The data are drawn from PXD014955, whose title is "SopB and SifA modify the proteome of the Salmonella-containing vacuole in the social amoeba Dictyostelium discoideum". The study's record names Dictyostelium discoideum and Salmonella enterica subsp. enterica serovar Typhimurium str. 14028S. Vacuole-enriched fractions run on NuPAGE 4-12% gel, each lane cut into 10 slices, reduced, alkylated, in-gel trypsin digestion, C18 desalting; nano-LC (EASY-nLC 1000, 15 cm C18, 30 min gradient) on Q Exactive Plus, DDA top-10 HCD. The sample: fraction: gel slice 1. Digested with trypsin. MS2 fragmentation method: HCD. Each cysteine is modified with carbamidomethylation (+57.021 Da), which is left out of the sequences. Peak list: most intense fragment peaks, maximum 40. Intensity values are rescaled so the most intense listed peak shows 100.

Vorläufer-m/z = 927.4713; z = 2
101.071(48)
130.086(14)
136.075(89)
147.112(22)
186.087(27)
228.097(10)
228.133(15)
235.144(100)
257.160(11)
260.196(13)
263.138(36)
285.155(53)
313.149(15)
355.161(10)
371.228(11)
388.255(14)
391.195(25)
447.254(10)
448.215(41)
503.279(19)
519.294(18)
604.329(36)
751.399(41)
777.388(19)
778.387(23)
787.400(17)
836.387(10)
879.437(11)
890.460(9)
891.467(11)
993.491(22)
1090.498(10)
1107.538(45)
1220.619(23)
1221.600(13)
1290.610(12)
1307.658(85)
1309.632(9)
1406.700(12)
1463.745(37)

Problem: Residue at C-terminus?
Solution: Lysine, K.

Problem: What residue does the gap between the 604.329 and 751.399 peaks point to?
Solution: Gap: 147.070 | Match: phenylalanine (F) | Residue mass: 147.068

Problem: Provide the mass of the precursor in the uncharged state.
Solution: First m/z − 1.00728, then × 2: 1852.928 Da.

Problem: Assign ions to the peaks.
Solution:
- y1 +K, 147.112
- y2 +L, 260.196
- y3 +Q, 388.255
- y4 +D, 503.279
- y5 +T, 604.329
- y6 +F, 751.399
- y8 +NQ, 993.491
- y9 +N, 1107.538
- y10 +L, 1220.619
- y11 +S, 1307.658
- y13 +GV, 1463.745
- b2 +YV, 263.138
- b3 +Q, 391.195
- b4 +G, 448.215
- y1-NH3, 130.086
- y3-NH3, 371.228
- y9-NH3, 1090.498
- y11-NH3, 1290.610
- y14-H2O++, 787.400
- a2, 235.144
- internal-QG, 186.087
- internal-VQ, 228.133
- internal-VQG, 285.155
- Imm-Q, 101.071
- Imm-Y, 136.075

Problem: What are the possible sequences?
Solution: {"YVQGVSLNNQFTDQLK": 0.99}

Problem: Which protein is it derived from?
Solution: Reticulon-like protein (rtnlc, Q54CA6, Dictyostelium discoideum), residues 182 to 197.

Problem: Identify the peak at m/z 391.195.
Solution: The identity of the m/z 391.195 peak is b3: the first 3 residues (YVQ), charge 1+.